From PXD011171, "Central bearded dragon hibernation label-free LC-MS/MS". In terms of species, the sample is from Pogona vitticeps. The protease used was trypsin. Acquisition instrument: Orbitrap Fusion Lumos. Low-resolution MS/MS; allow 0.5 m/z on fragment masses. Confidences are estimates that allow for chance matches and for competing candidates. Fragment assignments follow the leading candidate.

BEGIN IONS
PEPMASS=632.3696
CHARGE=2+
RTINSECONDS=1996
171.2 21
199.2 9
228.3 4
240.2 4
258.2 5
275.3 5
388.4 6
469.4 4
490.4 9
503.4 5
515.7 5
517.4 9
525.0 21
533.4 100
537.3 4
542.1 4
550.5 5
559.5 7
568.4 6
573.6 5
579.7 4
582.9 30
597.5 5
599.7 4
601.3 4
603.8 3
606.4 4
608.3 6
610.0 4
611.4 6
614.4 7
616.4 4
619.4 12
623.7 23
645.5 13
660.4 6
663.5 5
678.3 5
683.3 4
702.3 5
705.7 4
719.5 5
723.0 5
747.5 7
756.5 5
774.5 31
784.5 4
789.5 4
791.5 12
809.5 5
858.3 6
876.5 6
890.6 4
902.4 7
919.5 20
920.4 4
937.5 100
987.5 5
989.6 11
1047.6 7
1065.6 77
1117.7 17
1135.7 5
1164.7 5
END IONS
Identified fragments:
* 275.3 = y2+ +QK
* 388.4 = y3+ +L
* 517.4 = y4+ +E
* 645.5 = y5+ +K
* 774.5 = y6+ +E
* 937.5 = y7+ +Y
* 469.4 = y7++
* 1065.6 = y8+ +K
* 533.4 = y8++
* 1164.7 = y9+ +V
* 582.9 = y9++
* 199.2 = b2+ +VV
* 490.4 = b4+ +KY
* 619.4 = b5+ +E
* 747.5 = b6+ +K
* 876.5 = b7+ +E
* 989.6 = b8+ +L
* 1117.7 = b9+ +Q
* 258.2 = y2-NH3+
* 756.5 = y6-H2O+
* 919.5 = y7-H2O+
* 1047.6 = y8-H2O+
* 601.3 = b5-H2O+
* 171.2 = a2+
* 719.5 = a6+
* 623.7 = precursor-H2O++
Putative IDs: {"VVKYEKELQK": "high"}
PTMs: none; Elemental formula: C58H98N14O17; Calculated mass: 1262.7234 Da; Precursor error: +1.0 ppm; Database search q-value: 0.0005; From protein: ATP synthase subunit d, mitochondrial (ATP5PD, A0A6J0UPL3); Species: Pogona vitticeps; Neutral mass: 1262.725 Da; Stretches of unproven order: none